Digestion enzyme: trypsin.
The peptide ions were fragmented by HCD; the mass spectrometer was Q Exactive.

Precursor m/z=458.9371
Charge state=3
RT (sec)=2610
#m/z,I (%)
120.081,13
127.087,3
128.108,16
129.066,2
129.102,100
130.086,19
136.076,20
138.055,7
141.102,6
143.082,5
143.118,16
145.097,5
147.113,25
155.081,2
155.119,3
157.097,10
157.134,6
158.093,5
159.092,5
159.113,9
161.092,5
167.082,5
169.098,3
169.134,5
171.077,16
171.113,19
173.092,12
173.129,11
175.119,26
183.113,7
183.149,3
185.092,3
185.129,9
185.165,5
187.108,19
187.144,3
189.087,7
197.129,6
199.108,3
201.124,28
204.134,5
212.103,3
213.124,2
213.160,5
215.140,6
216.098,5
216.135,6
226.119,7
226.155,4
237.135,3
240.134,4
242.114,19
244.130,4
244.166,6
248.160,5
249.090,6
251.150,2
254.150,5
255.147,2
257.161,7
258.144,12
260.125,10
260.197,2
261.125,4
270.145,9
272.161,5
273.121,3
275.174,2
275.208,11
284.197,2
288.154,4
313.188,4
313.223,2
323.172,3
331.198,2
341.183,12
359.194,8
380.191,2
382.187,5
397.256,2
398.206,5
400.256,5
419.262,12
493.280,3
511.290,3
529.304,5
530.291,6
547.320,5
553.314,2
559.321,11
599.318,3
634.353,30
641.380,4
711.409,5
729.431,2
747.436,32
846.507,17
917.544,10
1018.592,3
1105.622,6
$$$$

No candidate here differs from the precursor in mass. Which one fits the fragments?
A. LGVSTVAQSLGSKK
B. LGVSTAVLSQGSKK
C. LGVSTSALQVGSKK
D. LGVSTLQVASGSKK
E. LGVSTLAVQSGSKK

Answer B: LGVSTAVLSQGSKK. The matched b and y ions number 9 for A, 13 for B, 8 for C, 8 for D and 9 for E.

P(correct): 0.99
Fragment matches: 129.102 [y_1-H2O] | 130.086 [y_1-NH3] | 143.118 [a_2] | 147.113 [y_1] | 171.113 [b_2] | 226.119 [int GVS-H2O] | 242.114 [int STA-H2O] | 244.130 [int GVS] | 254.150 [int TAV-H2O] | 260.125 [int STA] | 270.145 [int VST-H2O] | 272.161 [int TAV] | 273.121 [int SQG] | 275.208 [y_2] | 284.197 [int AVL] | 288.154 [int VST] | 359.194 [int VSTA] | 419.262 [y_4] | 511.290 [b_6-H2O] | 529.304 [b_6] | 530.291 [y_5-NH3] | 547.320 [y_5] | 553.314 [y_11 2+] | 634.353 [y_6] | 729.431 [y_7-H2O] | 747.436 [y_7] | 846.507 [y_8] | 917.544 [y_9] | 1018.592 [y_10] | 1105.622 [y_11]